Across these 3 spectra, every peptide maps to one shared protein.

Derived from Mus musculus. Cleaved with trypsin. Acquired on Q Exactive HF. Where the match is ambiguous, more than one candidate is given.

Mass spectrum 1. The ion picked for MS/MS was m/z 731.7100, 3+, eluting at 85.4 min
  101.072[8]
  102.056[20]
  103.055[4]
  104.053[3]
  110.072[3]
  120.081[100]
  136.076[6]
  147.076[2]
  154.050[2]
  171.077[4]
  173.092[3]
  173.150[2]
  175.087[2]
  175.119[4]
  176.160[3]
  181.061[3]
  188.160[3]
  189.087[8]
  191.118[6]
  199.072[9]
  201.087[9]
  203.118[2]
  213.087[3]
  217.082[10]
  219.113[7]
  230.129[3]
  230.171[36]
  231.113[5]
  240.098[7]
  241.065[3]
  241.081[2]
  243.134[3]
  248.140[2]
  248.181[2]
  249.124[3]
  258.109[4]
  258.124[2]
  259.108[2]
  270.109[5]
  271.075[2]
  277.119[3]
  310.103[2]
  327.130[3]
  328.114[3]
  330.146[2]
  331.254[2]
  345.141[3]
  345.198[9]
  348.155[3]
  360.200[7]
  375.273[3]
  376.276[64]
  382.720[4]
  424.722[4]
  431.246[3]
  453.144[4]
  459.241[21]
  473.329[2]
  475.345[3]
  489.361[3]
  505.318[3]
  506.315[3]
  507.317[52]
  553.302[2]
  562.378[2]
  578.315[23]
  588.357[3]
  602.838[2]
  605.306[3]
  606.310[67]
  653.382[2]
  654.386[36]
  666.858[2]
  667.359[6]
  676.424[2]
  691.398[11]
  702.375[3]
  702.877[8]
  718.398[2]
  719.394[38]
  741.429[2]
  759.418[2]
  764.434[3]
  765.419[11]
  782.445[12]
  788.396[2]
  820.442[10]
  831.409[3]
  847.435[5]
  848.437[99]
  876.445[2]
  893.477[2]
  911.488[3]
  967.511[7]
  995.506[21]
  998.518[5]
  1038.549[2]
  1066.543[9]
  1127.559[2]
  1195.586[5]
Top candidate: [TMT6plex]-DNFIEFAESEQFMK[TMT6plex] (confidence 90%)
Peaks accounted for: imm F = 120.081 | b5 = 848.437 | b3 = 606.310 | y1 = 376.276 | y2 = 507.317 | b4 = 719.394 | tag ion = 230.171 | y3 = 654.386 | a3 = 578.315 | b2 = 459.241 | b6 = 995.506 | imm E = 102.056 | y4 = 782.445 | a4 = 691.398 | y4-NH3 = 765.419 | a5 = 820.442 | internal-ES = 217.082 | internal-ES-H2O = 199.072 | internal-AE = 201.087 | b7 = 1066.543 | b1 = 345.198 | imm Q = 101.072 | internal-ES-CO = 189.087 | internal-FA = 219.113 | a6 = 967.511 | internal-EQ-H2O = 240.098 | internal-FA-CO = 191.118 | b8 = 1195.586 | y6 = 998.518 | internal-EQ = 258.109 | y5 = 911.488 | internal-SEQ = 345.141 | a2 = 431.246 | internal-EF = 277.119 | internal-EF-CO = 249.124 | internal-EFA = 348.155 | internal-IE = 243.134 | imm M = 104.053 | internal-AE-CO = 173.092 | y4-H2O = 764.434 | internal-SEQ-H2O = 327.130 | b5-NH3 = 831.409 | y7 = 1127.559 | internal-EF-H2O = 259.108 | internal-EFA-H2O = 330.146 | a7 = 1038.549 | y5-H2O = 893.477

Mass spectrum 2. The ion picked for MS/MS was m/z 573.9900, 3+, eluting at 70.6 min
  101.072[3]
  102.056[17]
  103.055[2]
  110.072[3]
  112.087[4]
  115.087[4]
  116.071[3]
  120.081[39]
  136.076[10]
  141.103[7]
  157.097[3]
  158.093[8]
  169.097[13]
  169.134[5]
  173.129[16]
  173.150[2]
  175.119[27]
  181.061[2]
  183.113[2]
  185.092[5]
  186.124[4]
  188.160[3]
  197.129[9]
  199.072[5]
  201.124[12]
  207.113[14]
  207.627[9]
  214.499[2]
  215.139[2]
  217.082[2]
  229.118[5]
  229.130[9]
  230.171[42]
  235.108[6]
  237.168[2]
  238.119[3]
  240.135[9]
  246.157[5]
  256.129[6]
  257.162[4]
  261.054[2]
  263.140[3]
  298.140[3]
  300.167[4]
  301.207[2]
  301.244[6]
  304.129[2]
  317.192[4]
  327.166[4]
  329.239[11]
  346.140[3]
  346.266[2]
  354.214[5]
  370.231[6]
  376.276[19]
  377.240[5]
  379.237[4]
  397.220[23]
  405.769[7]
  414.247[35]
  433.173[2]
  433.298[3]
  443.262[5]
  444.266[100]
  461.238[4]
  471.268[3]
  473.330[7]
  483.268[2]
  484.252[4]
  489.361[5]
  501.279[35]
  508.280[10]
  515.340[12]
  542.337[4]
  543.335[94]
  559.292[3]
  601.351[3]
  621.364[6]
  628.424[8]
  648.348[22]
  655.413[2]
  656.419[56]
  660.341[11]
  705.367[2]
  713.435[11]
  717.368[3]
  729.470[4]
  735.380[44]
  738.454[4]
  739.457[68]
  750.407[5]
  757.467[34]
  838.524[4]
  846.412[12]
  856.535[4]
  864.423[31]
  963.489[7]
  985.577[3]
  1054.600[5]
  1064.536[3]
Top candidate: [TMT6plex]-VDVLTVESFSPAAR (confidence 99%)
Peaks accounted for: b2 = 444.266 | b3 = 543.335 | b5-H2O = 739.457 | b4 = 656.419 | y7 = 735.380 | tag ion = 230.171 | imm F = 120.081 | y5 = 501.279 | y4 = 414.247 | b5 = 757.467 | y8 = 864.423 | y1 = 175.119 | y4-NH3 = 397.220 | y6 = 648.348 | imm E = 102.056 | internal-TV-CO = 173.129 | internal-SF-CO = 207.113 | internal-PA = 169.097 | internal-TV = 201.124 | a3 = 515.340 | y8-H2O = 846.412 | b1 = 329.239 | internal-PAA = 240.135 | y2-NH3 = 229.130 | internal-LT-H2O = 197.129 | y4^2 = 207.627 | a4 = 628.424 | y1-NH3 = 158.093 | internal-PA-CO = 141.103 | y9 = 963.489 | internal-SPA = 256.129 | internal-SF = 235.108 | a1 = 301.244 | internal-VE = 229.118 | internal-SP = 185.092 | y2 = 246.157 | internal-ES-H2O = 199.072 | b8-H2O = 1054.600 | y5-NH3 = 484.252 | a5 = 729.470 | b6-H2O = 838.524 | y3 = 317.192 | y3-NH3 = 300.167 | b6 = 856.535 | imm R-NH3 = 112.087 | internal-SPAA = 327.166 | y7-H2O = 717.368 | internal-SP-CO = 157.097 | y10 = 1064.536 | internal-SPA-H2O = 238.119 | b7 = 985.577 | internal-TV-H2O = 183.113 | internal-ES = 217.082 | internal-LT = 215.139 | y5-H2O = 483.268

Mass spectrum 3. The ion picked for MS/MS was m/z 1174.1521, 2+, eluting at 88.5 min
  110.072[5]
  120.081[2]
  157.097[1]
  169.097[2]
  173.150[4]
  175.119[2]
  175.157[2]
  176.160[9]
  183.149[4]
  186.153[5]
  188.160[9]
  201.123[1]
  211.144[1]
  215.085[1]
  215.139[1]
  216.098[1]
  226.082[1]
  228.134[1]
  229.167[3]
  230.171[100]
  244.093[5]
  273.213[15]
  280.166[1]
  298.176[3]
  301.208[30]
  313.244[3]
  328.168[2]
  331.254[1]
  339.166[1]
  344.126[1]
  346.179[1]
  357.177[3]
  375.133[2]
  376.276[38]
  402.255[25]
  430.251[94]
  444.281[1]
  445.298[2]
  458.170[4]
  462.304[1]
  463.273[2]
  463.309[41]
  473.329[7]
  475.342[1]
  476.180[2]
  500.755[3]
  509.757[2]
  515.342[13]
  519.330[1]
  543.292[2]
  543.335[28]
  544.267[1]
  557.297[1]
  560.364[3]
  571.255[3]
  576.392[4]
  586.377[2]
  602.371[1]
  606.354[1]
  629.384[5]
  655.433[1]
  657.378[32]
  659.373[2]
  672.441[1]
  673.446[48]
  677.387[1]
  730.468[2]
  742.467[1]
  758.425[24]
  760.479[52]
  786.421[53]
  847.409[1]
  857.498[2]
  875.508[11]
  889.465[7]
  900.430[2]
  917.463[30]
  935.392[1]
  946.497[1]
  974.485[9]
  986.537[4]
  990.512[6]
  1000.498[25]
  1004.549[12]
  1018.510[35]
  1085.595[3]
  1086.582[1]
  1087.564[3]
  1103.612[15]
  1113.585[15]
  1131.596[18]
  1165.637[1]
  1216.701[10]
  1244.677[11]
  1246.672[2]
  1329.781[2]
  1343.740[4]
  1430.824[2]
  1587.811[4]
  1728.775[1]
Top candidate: [TMT6plex]-AEINEMTIIVEDSPLSK[TMT6plex] (confidence 99%)
Peaks accounted for: tag ion = 230.171 | b2 = 430.251 | b5 = 786.421 | y5 = 760.479 | y4 = 673.446 | y2 = 463.309 | y1 = 376.276 | b7 = 1018.510 | b4 = 657.378 | b1 = 301.208 | b6 = 917.463 | b3 = 543.335 | a2 = 402.255 | b7-H2O = 1000.498 | a5 = 758.425 | b8 = 1131.596 | y8 = 1103.612 | b8-H2O = 1113.585 | a1 = 273.213 | a3 = 515.342 | y7 = 1004.549 | b9 = 1244.677 | y6 = 875.508 | y9 = 1216.701 | a6 = 889.465 | a7 = 990.512 | internal-NE = 244.093 | a4 = 629.384 | y7-H2O = 986.537 | b12 = 1587.811 | y3 = 576.392 | internal-PL-CO = 183.149 | b10 = 1343.740 | internal-EIN = 357.177 | internal-SPL = 298.176 | y10 = 1329.781 | y2-H2O = 445.298 | internal-MTI-H2O = 328.168 | internal-NEMT = 476.180 | y6-H2O = 857.498 | internal-NEM = 375.133 | y11 = 1430.824 | b6-NH3 = 900.430 | y4-H2O = 655.433 | internal-PL = 211.144 | internal-IN = 228.134 | y8-NH3 = 1086.582 | y5-H2O = 742.467 | internal-SPL-H2O = 280.166 | internal-EIN-H2O = 339.166 | internal-LS = 201.123 | parent-NH3^2 = 1165.637 | internal-NE-CO = 216.098 | internal-NE-H2O = 226.082 | internal-TI = 215.139 | internal-MTI = 346.179

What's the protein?
Kelch-like protein 31 (Klhl31, Q8BWA5).

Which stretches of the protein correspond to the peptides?
AEINEMTIIVEDSPLSK (13-29), DNFIEFAESEQFMK (197-210), VDVLTVESFSPAAR (530-543).

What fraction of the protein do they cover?
Sequence coverage is 7% (45 of 634 residues).